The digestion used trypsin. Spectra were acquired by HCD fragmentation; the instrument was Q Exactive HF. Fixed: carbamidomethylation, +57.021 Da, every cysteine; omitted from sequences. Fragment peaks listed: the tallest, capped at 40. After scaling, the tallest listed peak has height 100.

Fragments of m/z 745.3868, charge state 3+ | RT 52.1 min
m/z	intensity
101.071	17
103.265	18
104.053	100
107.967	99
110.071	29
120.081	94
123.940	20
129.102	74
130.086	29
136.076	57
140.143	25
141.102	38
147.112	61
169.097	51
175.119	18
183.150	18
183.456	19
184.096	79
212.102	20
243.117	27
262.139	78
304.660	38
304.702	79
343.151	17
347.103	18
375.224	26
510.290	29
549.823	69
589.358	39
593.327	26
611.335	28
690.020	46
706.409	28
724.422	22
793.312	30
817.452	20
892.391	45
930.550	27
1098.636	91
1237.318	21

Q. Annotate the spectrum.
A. y1 +K 147.112; y2 +D 262.139; y3 +I 375.224; y5 +TI 589.358; y6 +K[Succinyl] 817.452; y7 +L 930.550; y9 +PA 1098.636; y9^2+ 549.823; b7 793.312; b8 +V 892.391; y1-H2O 129.102; y1-NH3 130.086; internal PA-CO 141.102; internal PA 169.097; internal EGC 347.103; internal PALK[Succinyl] 510.290; internal PALK[Succinyl]T 611.335; internal PALK[Succinyl]TI 724.422; immonium M 104.053; immonium F 120.081

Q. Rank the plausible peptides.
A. FGLEGCEVMIPALK[Succinyl]TIIDK
Match confidence: 0.99